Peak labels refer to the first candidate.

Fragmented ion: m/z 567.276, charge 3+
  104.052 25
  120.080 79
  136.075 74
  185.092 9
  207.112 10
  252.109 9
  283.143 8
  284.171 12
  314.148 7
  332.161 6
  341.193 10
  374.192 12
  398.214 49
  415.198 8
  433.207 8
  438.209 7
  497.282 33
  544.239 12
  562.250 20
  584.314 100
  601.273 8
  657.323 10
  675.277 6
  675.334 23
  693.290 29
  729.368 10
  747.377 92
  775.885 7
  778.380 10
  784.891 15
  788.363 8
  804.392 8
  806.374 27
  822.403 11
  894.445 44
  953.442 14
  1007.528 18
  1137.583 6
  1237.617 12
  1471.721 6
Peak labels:
imm(M): 104.052
imm(F): 120.080
imm(Y): 136.075
internal-PS: 185.092
internal-GGH: 252.109
y2: 284.171
internal-PSF-H2O: 314.148
internal-PSF: 332.161
y3: 341.193
y7++: 374.192
y4: 398.214
internal-PSFT: 433.207
y5: 497.282
internal-PSFTE: 562.250
y6: 584.314
b6-H2O: 675.277
internal-PSFTEL: 675.334
b6: 693.290
y7-H2O: 729.368
y7: 747.377
y14-H2O++: 775.885
a7: 778.380
y14++: 784.891
b7-H2O: 788.363
b7: 806.374
y8: 894.445
b8: 953.442
y9: 1007.528
y11: 1237.617
y13: 1471.721
Likeliest peptide: MPSFTELFYSVGGHK
P(correct): 0.99
Other contenders: none
Modified residues: none; Formula: C79H114N18O22S; Cleavages seen: 11 of 14; Precursor neutral mass: 1698.806 Da

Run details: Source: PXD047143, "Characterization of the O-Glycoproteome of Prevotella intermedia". Source species: Prevotella intermedia ATCC 25611 = DSM 20706. Conditions of this sample: strain: ATCC 25611. Protease: trypsin. Which instrument? Orbitrap Fusion Lumos.